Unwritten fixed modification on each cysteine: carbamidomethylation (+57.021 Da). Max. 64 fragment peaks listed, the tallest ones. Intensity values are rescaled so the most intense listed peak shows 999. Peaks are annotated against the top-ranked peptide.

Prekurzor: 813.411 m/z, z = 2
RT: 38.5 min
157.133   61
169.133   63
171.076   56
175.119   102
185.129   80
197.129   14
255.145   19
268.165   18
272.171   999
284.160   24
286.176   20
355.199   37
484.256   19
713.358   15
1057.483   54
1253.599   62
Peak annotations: 157.13 a2, 169.13 internal-PV-CO, 175.12 y1, 185.13 b2, 197.13 internal-PV, 255.15 y2-NH3, 268.17 b3-H2O, 272.17 y2, 284.16 internal-SPV, 286.18 b3, 355.20 b4-H2O, 484.26 y4, 713.36 y7, 1057.48 y10
Potential peptides:
#1 LATSPVSEQTGAPDPR - very strong
Modifications: none | Elemental formula: C68H112N20O26 | Intensity explained: 93% | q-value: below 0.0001 | Stretches of unproven order: L1-A2, S4-V6, S7-Q9, T10-A12, P13-D14

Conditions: This sample is of Microbacterium sp. LEw-1055 origin. Proteins separated by SDS-PAGE, bands sliced and digested with trypsin; peptides analysed by nanoLC-MS/MS on a Q Exactive HF with a 180-min gradient. The sample: strain: Viu22. The digestion used trypsin. For these measurements the instrument was Q Exactive HF.